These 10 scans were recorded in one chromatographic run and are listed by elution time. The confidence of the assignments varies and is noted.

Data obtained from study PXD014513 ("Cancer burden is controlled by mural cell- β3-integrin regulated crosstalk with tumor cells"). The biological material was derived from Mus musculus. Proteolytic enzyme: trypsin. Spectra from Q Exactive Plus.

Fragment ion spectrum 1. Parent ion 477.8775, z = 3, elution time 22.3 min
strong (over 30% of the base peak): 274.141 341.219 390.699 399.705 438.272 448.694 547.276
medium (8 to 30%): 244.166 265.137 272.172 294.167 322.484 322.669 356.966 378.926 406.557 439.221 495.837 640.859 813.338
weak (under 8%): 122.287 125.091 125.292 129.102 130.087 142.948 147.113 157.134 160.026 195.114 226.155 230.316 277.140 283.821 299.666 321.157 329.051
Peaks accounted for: {"129.10": "y1-H2O", "130.09": "y1-NH3", "147.11": "y1", "195.11": "internal PP", "226.16": "y2-H2O", "244.17": "y2", "274.14": "b5-H3PO4^2+", "277.14": "b2-NH3", "294.17": "b2", "322.67": "b6-H3PO4^2+", "341.22": "y3", "438.27": "y4", "448.69": "b8-H3PO4^2+", "547.28": "b5-H3PO4", "813.34": "b7"}
Best hit: HRPSS[Phospho]PAT[Phospho]PPPK
Assignment confidence: fair, 80%
Close rivals: HRPS[Phospho]SPAT[Phospho]PPPK, speculative, 15%
The fragments leave the site open.

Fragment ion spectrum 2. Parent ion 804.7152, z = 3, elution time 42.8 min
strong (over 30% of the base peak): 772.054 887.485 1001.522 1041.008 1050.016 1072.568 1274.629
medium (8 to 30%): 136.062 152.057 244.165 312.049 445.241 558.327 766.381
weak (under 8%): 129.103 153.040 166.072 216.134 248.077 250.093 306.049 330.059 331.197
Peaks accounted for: {"129.10": "y1-H2O", "216.13": "b2", "244.17": "y2", "248.08": "b4-NH3^2+", "331.20": "y3", "445.24": "y5", "558.33": "y6", "772.05": "parent-H3PO4^3+", "887.49": "y9", "1001.52": "y10", "1050.02": "y21-H3PO4^2+", "1072.57": "y11", "1274.63": "y13"}
Best hit: SKES[Phospho]LQEAGKSDANTDLIGGSPK
Assignment confidence: fair, 70%
Close rivals: SKESLQEAGKS[Phospho]DANTDLIGGSPK, speculative, 20%
The fragments leave the site open.

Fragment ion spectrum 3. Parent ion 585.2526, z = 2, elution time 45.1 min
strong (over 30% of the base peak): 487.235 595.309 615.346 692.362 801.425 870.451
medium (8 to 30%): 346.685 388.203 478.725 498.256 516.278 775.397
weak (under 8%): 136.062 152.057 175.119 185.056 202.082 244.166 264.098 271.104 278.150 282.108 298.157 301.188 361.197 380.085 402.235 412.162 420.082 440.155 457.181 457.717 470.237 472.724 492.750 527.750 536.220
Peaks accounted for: {"185.06": "b2-NH3", "202.08": "b2", "244.17": "y2", "271.10": "b3-H3PO4", "301.19": "y3", "402.24": "y4", "457.18": "b4-H3PO4", "492.75": "y9-H3PO4^2+", "516.28": "y5", "615.35": "y6", "801.43": "y7", "870.45": "y8-H3PO4"}
Best hit: SNS[Phospho]WVNTGPK
Assignment confidence: firm, 99%
Close rivals: -

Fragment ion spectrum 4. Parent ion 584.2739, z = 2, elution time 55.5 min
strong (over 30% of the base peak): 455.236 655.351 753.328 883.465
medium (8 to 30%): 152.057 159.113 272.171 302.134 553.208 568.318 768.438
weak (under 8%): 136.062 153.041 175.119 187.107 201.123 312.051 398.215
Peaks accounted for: {"159.11": "a2", "175.12": "y1", "187.11": "b2", "201.12": "internal IS", "272.17": "y2", "302.13": "b3", "398.22": "y4-H3PO4", "455.24": "y5-H3PO4", "553.21": "y5", "568.32": "y6-H3PO4", "655.35": "y7-H3PO4", "753.33": "y7", "768.44": "y8-H3PO4", "883.47": "y9-H3PO4"}
Best hit: SVDISLGGS[Phospho]PR
Assignment confidence: firm, 99%
Close rivals: -

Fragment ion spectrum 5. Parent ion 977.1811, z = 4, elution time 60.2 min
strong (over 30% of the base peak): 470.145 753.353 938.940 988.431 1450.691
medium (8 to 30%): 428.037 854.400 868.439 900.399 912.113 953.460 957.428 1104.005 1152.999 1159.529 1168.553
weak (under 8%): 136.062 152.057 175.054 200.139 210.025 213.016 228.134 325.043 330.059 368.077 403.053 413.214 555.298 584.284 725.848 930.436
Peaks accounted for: {"200.14": "a2", "228.13": "b2", "413.21": "y3", "555.30": "b5", "584.28": "internal PVMQGA", "725.85": "y13^2+", "753.35": "y6", "854.40": "y7", "868.44": "b9", "953.46": "y8", "988.43": "y18^2+", "1104.01": "y22-H3PO4^2+", "1153.00": "y22^2+", "1168.55": "y10", "1450.69": "y13"}
Best hit: QVPVMQGAGMQGASMQGGSQPGGFS[Phospho]PGQSQVTPQDHEK
Assignment confidence: good, 90%
Close rivals: -

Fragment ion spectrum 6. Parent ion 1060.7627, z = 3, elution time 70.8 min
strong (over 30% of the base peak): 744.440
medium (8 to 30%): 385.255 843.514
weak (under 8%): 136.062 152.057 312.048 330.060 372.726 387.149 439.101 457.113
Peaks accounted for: {"372.73": "y6^2+", "385.26": "y3", "387.15": "b4", "744.44": "y6", "843.51": "y7"}
Best hit: ADEATAGGSRS[Phospho]EDEDEDDEDYVPYVPLR
Assignment confidence: speculative, 20%
Close rivals: ADEATAGGS[Phospho]RSEDEDEDDEDYVPYVPLR, speculative, 20%; ADEAT[Phospho]AGGSRSEDEDEDDEDYVPYVPLR, speculative, 10%
The fragments leave the site open.

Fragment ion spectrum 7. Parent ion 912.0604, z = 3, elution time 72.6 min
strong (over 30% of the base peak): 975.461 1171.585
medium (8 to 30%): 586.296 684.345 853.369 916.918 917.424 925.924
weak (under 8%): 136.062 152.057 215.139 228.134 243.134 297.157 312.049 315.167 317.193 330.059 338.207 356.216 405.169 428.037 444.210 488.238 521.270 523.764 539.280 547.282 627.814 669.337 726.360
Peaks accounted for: {"215.14": "a2", "228.13": "internal LN", "243.13": "b2", "317.19": "y3", "338.21": "b3-H2O", "356.22": "b3", "488.24": "y9^2+", "539.28": "b5-H3PO4", "547.28": "y5", "586.30": "y11^2+", "627.81": "y12-H3PO4^2+", "684.35": "y6", "975.46": "y9", "1171.59": "y11"}
Best hit: ELLNS[Phospho]LGGESSGGTT[Phospho]PVGSFHTEAAR
Assignment confidence: speculative, 25%
Close rivals: ELLNSLGGES[Phospho]SGGTT[Phospho]PVGSFHTEAAR, speculative, 20%; ELLNSLGGESS[Phospho]GGTT[Phospho]PVGSFHTEAAR, speculative, 20%; ELLNS[Phospho]LGGES[Phospho]SGGTTPVGSFHTEAAR, speculative, 5%
The fragments leave the site open.

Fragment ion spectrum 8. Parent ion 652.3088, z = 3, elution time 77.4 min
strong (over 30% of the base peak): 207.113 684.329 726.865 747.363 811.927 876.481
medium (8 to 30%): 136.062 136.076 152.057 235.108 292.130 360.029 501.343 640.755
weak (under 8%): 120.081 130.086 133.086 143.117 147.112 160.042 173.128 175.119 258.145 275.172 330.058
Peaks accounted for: {"130.09": "y1-NH3", "136.08": "imm. Y", "147.11": "y1", "207.11": "a2", "235.11": "b2", "258.15": "y2-NH3", "275.17": "y2", "292.13": "b3", "501.34": "y4", "726.87": "y12-H3PO4^2+", "811.93": "y14-H3PO4^2+", "876.48": "y7"}
Best hit: AYGLLS[Phospho]PC[Carbamidomethyl]HPYDILQK
Assignment confidence: good, 90%
Close rivals: -

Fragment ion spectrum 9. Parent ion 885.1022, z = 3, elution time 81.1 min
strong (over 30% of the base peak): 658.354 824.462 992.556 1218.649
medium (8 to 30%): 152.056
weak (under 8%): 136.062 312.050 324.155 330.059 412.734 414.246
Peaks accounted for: {"324.16": "internal PPE", "412.73": "y8^2+", "414.25": "y4", "658.35": "y13^2+", "824.46": "y8", "992.56": "y10", "1218.65": "y12"}
Best hit: LFGTS[Phospho]PAAEVTPSPPEPAPALEAPAR
Assignment confidence: speculative, 30%
Close rivals: LFGTSPAAEVT[Phospho]PSPPEPAPALEAPAR, speculative, 15%; LFGTSPAAEVTPS[Phospho]PPEPAPALEAPAR, speculative, 10%
The fragments leave the site open.

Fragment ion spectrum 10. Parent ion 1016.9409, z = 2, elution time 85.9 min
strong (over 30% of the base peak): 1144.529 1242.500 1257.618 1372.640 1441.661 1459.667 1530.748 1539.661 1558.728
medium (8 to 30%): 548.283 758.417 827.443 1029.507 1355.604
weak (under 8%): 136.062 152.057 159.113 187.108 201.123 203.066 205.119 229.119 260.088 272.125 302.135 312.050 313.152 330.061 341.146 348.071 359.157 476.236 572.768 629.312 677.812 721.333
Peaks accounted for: {"187.11": "y2-H2O", "201.12": "a2", "203.07": "internal SD", "205.12": "y2", "229.12": "b2", "260.09": "internal GDS", "272.13": "internal VGD", "302.14": "y3-H2O", "359.16": "y4-H2O", "476.24": "y5", "548.28": "b4", "572.77": "b10-H3PO4^2+", "629.31": "b11-H3PO4^2+", "758.42": "b6", "827.44": "b7-H3PO4", "1029.51": "b9-H3PO4", "1144.53": "b10-H3PO4", "1242.50": "b10", "1257.62": "b11-H3PO4", "1372.64": "b12-H3PO4", "1459.67": "b13-H3PO4", "1558.73": "b14-H3PO4"}
Best hit: DLYRPLS[Phospho]SDDLDSVGDSV
Assignment confidence: fair, 70%
Close rivals: DLYRPLSS[Phospho]DDLDSVGDSV, speculative, 30%
The fragments leave the site open.